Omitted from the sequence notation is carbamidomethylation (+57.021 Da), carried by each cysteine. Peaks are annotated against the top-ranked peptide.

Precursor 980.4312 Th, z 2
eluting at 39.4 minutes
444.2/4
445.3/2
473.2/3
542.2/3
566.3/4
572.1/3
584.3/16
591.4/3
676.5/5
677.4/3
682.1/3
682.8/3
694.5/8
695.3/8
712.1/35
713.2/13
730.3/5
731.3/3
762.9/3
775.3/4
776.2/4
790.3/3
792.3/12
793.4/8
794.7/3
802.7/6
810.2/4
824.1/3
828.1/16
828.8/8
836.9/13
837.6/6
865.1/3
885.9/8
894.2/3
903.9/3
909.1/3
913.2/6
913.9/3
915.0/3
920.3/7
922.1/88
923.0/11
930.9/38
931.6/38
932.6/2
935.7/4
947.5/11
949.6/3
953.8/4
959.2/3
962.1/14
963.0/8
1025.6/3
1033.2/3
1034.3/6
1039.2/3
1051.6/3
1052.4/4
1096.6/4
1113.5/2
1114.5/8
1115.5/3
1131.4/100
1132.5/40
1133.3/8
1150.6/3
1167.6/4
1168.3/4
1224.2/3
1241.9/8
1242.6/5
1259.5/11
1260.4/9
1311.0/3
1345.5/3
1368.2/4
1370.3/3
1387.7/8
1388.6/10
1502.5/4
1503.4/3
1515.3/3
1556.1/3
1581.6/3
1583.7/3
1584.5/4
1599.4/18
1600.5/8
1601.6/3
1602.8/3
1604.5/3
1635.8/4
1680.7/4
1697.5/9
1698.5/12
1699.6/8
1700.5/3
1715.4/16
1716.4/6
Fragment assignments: y4 444.2; y5 +F 591.4; y7 +SN 792.3; y9 +NQ 1034.3; y10 +P 1131.4; y11 +Q 1259.5; y12 +Q 1387.7; y13 +D 1502.5; y15++ +S[Phospho]T 885.9; b5 572.1; b7 +QQ 828.1; b9 +PN 1039.2; b12 +QSN 1368.2; b13 +F 1515.3; b15 +SL 1715.4; y7-NH3 775.3; y10-H2O 1113.5; y10-NH3 1114.5; y15-H3PO4++ 836.9; b6-H2O 682.1; b7-H3PO4 730.3; b7-H2O 810.2; b14-H2O 1584.5; b15-H2O 1697.5; b15-NH3 1698.5; parent-H3PO4++ 930.9; y7 iso1 793.4; y10-NH3 iso1 1115.5; y10 iso1 1132.5; y11 iso1 1260.4; y13 iso1 1503.4; b15-NH3 iso1 1699.6; b15 iso1 1716.4
Candidate: TSS[Phospho]TDQQPNQSNFSLPK at M+1, 0.60 or TSST[Phospho]DQQPNQSNFSLPK at M+1, 0.35
Positional isomers that this scan does not fully resolve.
Organism: Mus musculus

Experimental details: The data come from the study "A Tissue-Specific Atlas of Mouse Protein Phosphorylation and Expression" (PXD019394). Taxon: Mus musculus. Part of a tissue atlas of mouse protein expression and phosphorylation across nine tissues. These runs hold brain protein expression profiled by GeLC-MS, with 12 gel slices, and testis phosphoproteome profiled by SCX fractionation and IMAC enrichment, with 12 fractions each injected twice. Sample conditions: run type: fraction series; material: testis; extract: phosphopeptides, SCX-IMAC enrichment; fraction: 4. The digestion used trypsin. Acquisition details: instrument LTQ Orbitrap, fragmentation CID. Fragment tolerance: 0.5 m/z.